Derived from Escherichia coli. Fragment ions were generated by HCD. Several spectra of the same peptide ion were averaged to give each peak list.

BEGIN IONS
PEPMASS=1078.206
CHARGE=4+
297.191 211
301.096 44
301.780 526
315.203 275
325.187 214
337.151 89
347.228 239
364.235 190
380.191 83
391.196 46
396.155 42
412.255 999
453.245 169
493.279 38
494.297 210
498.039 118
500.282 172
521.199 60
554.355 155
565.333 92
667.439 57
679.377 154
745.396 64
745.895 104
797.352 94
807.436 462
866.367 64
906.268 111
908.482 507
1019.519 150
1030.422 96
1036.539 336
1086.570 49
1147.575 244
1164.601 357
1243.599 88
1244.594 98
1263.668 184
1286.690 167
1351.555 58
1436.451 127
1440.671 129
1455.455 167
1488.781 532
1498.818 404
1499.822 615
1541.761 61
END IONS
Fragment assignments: y3 +LSK = 347.228, y4 +F = 494.297, y5 +A = 565.333, y6 +N = 679.377, y8 +GA = 807.436, y9 +T = 908.482, y10 +Q = 1036.539, y11 +Q = 1164.601, y12 +V = 1263.668, y15 +PGA = 1488.781, b3 +LNY = 391.196, b6 +QDY = 797.352, y10-NH3 = 1019.519, y11-NH3 = 1147.575, b7-H2O = 866.367, b8-NH3 = 1030.422, b11-NH3 = 1351.555, internal PGAV = 325.187, internal PGAVQ = 453.245, internal NYQD = 521.199
ID: LNYQDYSYYSAPSC[Carbamidomethyl]GNC[Carbamidomethyl]DDTC[Carbamidomethyl]ASEPGAVQQTGANAFLSK [0.90]
Modifications: carbamidomethylation on C14, carbamidomethylation on C17 and carbamidomethylation on C21
Formula: C181H265N49O68S3
Calculated mass: 4308.7947 Da
Explained intensity: 45%
Protein match: Iron-sulfur cluster assembly protein SufB (sufB, P77522)
Stretches of unproven order: L1-Y3, Q4-Y6, S7-E24, P25-A27, G32-A33, L37-K39